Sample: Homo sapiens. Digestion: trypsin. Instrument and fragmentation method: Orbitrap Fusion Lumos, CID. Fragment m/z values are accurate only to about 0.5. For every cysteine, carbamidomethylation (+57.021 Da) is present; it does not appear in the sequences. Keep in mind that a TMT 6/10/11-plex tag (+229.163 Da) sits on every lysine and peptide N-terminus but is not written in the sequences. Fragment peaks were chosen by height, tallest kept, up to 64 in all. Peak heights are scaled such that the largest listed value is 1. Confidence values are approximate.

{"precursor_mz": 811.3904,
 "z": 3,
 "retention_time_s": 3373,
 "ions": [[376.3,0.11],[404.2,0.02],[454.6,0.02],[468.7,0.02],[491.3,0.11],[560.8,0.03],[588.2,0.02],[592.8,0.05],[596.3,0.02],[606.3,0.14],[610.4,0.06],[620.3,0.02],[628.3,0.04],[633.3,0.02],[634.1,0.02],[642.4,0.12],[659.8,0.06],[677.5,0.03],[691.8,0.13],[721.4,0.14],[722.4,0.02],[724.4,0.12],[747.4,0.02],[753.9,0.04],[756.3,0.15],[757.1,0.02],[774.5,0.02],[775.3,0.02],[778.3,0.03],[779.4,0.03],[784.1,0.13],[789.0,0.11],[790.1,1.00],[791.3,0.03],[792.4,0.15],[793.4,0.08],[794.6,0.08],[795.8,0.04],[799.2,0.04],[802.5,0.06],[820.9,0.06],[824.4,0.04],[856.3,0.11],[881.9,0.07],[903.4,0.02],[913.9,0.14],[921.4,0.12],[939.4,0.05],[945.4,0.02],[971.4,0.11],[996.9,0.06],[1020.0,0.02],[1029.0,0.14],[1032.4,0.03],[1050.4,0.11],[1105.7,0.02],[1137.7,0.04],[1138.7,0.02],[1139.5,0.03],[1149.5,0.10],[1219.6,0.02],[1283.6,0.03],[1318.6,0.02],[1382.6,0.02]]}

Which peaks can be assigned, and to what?
376.3	y1
491.3	y2
606.3	y3
721.4	y4
792.4	y5
921.4	y6
1050.4	y7
1149.5	y8
468.7	b5++
592.8	b7++
1283.6	b8
642.4	b8++
1382.6	b9
691.8	b9++
756.3	b10++
820.9	b11++
856.3	b12++
913.9	b13++
971.4	b14++
1029.0	b15++
588.2	y3-H2O
903.4	y6-H2O
1032.4	y7-H2O
747.4	b10-H2O++
722.4	y4 isotope
793.4	y5 isotope

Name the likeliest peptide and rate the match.
YREEEM[+15.9949]TVVEEADDDK
Assignment confidence: 99%

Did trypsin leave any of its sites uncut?
The peptide has 1, after R2.

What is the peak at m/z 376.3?
m/z 376.3 represents y1, namely the last residue (K), charge 1+.

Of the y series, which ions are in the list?
y1, y2, y3, y4, y5, y6, y7 and y8.